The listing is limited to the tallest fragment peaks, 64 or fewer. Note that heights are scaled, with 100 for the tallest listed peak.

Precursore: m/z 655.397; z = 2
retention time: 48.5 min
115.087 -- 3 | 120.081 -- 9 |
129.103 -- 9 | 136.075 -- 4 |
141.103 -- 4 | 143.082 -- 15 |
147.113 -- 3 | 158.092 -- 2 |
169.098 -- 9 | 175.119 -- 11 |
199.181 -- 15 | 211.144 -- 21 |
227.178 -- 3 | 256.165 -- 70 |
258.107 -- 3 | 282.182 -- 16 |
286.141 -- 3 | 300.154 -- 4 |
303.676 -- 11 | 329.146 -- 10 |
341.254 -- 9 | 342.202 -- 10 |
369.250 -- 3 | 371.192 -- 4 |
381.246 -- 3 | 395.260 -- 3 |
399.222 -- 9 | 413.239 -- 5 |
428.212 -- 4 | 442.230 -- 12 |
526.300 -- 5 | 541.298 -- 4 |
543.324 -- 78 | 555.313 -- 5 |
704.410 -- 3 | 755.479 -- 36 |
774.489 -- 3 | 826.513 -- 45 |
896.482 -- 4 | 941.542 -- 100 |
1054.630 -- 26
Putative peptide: AALIDAVIPASIR - very strong
PTMs: none
Matched intensity: 85%
Cleavages seen: 7 of 12
Precursor neutral mass: 1308.779 Da
Residues the ladder does not order: V7-I8, P9-I12
Matched peaks: 175.119 is y1 +R, 543.324 is y5, 755.479 is y7 +VI, 826.513 is y8 +A, 941.542 is y9 +D, 1054.630 is y10 +I, 143.082 is b2 +AA, 256.165 is b3 +L, 369.250 is b4 +I, 555.313 is b6 +DA, 158.092 is y1-NH3, 526.300 is y5-NH3, 115.087 is a2, 341.254 is a4, 141.103 is int(PA-CO), 169.098 is int(PA), 199.181 is int(LI-CO), 211.144 is int(IP), 227.178 is int(LI), 282.182 is int(IPA), 286.141 is int(DAV), 300.154 is int(IDA), 342.202 is int(LID), 399.222 is int(IDAV), 413.239 is int(ALID)

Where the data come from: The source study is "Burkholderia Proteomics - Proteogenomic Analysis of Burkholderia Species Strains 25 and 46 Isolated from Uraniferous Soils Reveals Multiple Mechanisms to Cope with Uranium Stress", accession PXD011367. Source species: Burkholderia sp. H5.7(2011). Sample conditions: strain: SRS-46; genome: SAMN08567954; material: cells; treatment: uranyl nitrate; dose: 1000 µM uranium; time: 1 day; medium: 4 M medium with 0.04% yeast extract. The protease here was trypsin. Measurements were performed with Q Exactive as the instrument.